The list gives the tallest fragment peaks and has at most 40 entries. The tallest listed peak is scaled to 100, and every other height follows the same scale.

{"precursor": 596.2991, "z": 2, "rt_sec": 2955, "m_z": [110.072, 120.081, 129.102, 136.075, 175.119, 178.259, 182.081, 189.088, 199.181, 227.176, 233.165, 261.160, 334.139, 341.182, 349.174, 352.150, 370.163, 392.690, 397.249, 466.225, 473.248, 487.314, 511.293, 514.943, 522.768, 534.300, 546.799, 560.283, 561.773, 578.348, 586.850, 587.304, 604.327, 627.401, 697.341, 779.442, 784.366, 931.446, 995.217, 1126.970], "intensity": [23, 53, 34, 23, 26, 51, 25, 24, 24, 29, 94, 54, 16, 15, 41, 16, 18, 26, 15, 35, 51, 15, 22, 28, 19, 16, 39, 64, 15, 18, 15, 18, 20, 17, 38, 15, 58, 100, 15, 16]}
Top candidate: FLFSHSPSNR
Estimated confidence: very strong
Modified residues: none | Molecular formula: C54H78N16O15 | Calculated monoisotopic mass: 1190.5833 Da | Mass error: +0.3 ppm | Bond coverage: 7 of 9 | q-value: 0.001 | Protein: V-type proton ATPase 116 kDa subunit a 3 (TCIRG1, Q13488) | Residues: 614-623 | Organism: Homo sapiens | Measured neutral mass: 1190.584 Da | Residues whose order the peaks leave open: P7-N9
Peaks accounted for:
* 110.072 = immonium H
* 120.081 = immonium F
* 175.119 = y1
* 233.165 = a2
* 261.160 = b2
* 349.174 = y6^2+
* 392.690 = y7^2+
* 466.225 = y8^2+
* 473.248 = y4
* 522.768 = y9^2+
* 560.283 = y5
* 587.304 = p-18^2+
* 697.341 = y6
* 784.366 = y7
* 931.446 = y8

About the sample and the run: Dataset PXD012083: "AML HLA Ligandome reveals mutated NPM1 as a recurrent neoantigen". Material from Homo sapiens was analysed. No protease was used to prepare these peptides. Note that fragmentation was by HCD.